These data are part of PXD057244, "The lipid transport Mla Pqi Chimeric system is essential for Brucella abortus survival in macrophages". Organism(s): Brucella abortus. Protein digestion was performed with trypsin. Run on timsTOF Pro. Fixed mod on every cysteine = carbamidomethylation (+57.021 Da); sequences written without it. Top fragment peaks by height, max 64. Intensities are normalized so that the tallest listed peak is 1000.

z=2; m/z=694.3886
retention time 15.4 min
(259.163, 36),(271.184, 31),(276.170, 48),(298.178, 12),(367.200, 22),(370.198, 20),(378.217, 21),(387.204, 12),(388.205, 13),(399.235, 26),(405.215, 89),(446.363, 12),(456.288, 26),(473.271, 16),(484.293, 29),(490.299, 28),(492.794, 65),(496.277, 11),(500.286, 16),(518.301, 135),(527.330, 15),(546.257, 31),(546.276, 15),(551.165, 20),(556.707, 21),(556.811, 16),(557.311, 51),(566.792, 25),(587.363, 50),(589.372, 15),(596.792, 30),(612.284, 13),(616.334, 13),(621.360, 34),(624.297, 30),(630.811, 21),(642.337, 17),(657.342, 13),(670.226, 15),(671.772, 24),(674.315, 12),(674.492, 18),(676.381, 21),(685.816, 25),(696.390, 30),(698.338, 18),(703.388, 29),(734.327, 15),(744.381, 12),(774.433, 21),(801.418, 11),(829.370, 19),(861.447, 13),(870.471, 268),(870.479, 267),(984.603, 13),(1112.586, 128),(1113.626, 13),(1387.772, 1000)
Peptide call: FKELPADAKGGVR
Estimated probability: 0.90
Modifications: none; Theoretical neutral mass: 1386.7619 Da; Intensity explained: 55%; Backbone bonds with an ion: 4 of 12; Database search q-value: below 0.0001; Taxon: Brucella abortus; Residues whose order the peaks leave open: F1-K2, P5-D7, A8-R13
Interpreted peaks: [(276.170, "b2"), (378.217, "y8-H2O++"), (387.204, "b3-H2O"), (405.215, "b3"), (490.299, "a4"), (500.286, "b4-H2O"), (518.301, "b4"), (556.811, "y11++"), (587.363, "y6"), (801.418, "b7"), (870.479, "y9"), (1387.772, "prec")]